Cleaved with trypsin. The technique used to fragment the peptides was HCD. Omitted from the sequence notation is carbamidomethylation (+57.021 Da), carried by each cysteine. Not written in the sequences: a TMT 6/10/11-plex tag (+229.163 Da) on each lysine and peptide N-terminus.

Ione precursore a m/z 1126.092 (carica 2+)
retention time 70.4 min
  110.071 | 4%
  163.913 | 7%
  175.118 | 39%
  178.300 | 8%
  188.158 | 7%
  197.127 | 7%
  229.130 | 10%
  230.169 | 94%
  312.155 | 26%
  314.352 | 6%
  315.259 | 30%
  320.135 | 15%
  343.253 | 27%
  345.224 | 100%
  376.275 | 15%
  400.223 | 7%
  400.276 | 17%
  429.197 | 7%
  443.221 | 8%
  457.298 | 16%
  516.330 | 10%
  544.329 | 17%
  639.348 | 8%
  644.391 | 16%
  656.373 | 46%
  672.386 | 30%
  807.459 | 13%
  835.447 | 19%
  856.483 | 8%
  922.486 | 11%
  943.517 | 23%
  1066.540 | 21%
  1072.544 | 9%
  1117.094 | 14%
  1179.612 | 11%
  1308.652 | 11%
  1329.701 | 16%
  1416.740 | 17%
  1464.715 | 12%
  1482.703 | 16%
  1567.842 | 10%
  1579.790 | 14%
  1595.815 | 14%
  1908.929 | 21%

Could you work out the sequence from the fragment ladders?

Precursor (2+) at m/z 1126.092: neutral mass 2250.169 Da.

y ions: C-terminus first, starting mass water plus a proton (19.018):
y1 175.118: +156.100 = R
y3 345.224: +170.106 = a gap consistent with A + V, or G + L/I
y? 656.373: +311.149 = a gap of unknown composition
y? 856.483: +200.110 = a gap consistent with L/I + S, or T + V
y? 943.517: +87.034 = S
y? 1072.544: +129.027 = E
y? 1329.701: +257.157 = a gap consistent with R + T
y? 1416.740: +87.039 = S
y? 1579.790: +163.050 = Y
y? 1908.929: +329.139 = a gap of unknown composition
End of the y ladder to MH+: 342.25 = L/I with the terminal +229.16

b ions, from the N-terminus, starting at a proton (1.007):
b1 343.253: +342.246 = L/I with the terminal +229.16
b2 400.276: +57.023 = G
b3 457.298: +57.022 = G
b4 544.329: +87.031 = S
b5 672.386: +128.057 = Q
b6 835.447: +163.061 = Y
b7 922.486: +87.039 = S
b9 1066.540: +144.054 = a gap consistent with G + S
b10 1179.612: +113.072 = L/I
b11 1308.652: +129.040 = E
b13 1482.703: +174.051 = perhaps S + S

The complement of y 856.483 lies 87.00 from b 1482.703: S
The complement of y 656.373 lies 113.11 from b 1482.703: L/I

The steps fix LGGSQYS[gap 144.054]LESSL[gap 311.149][gap 170.106]R, where a mass stands for residues that they leave open. L = Leu or Ile.

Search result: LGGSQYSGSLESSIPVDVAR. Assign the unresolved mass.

144.054 = GS (calculated 144.053)
311.149 = PVD (calculated 311.148)
170.106 = VA (calculated 170.106)
Total: 2250.169 Da calculated, 2250.169 Da from the precursor.

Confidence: 99%
Assignments:
175.12 y1
345.22 y3
656.37 y6
856.48 y8
943.52 y9
1072.54 y10
1329.70 y13
1416.74 y14
1579.79 y15
1908.93 y19
343.25 b1
400.28 b2
457.30 b3
544.33 b4
672.39 b5
835.45 b6
922.49 b7
1066.54 b9
1179.61 b10
1308.65 b11
1482.70 b13
1595.82 b14
229.13 y2-NH3
443.22 y4-NH3
639.35 y6-NH3
1464.72 b13-H2O
315.26 a1
516.33 a4
644.39 a5
807.46 a6
1117.09 p-H2O 2+
197.13 int. PV
312.16 int. PVD
230.17 cleaved tag